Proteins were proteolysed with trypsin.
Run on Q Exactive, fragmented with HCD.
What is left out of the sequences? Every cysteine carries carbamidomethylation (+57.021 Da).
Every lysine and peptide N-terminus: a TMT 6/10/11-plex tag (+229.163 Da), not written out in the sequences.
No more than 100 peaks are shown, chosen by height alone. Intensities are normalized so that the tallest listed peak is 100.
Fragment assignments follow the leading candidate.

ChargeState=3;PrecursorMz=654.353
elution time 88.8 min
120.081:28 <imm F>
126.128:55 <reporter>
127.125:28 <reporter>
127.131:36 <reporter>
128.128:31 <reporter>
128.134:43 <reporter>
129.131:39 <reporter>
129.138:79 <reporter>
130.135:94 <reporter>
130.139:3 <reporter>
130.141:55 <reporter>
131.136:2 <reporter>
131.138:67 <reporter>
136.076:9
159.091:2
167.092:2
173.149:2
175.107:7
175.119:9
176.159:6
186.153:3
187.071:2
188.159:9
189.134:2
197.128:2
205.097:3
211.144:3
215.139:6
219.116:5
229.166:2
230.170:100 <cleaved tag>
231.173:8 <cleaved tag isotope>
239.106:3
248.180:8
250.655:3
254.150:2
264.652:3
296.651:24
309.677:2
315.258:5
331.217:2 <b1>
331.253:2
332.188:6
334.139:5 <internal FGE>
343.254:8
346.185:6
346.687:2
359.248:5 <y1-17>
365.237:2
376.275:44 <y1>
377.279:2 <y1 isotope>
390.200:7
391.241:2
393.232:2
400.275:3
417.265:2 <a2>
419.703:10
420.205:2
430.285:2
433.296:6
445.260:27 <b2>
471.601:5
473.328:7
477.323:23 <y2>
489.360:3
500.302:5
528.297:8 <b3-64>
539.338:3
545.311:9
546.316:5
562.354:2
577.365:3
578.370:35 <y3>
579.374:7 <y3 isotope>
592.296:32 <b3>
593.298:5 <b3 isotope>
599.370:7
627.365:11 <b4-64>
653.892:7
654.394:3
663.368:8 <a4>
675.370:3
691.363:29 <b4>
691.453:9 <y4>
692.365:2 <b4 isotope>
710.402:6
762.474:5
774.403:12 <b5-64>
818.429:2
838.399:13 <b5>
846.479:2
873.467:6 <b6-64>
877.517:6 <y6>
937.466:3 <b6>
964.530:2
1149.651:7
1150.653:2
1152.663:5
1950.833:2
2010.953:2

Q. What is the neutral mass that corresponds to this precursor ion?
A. 1960.037 Da [(m/z − 1.00728) × 3].

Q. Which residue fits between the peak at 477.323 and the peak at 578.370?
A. The match is threonine (T): gap 101.047, residue mass 101.048.

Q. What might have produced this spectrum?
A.
1. TNM[Oxidation]VM[Oxidation]VFGEITTK | 0.99

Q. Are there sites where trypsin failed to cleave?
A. Missed sites: 0.

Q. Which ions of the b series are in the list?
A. b1, b2, b3, b4, b5 and b6.

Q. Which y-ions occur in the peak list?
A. y1, y2, y3, y4 and y6.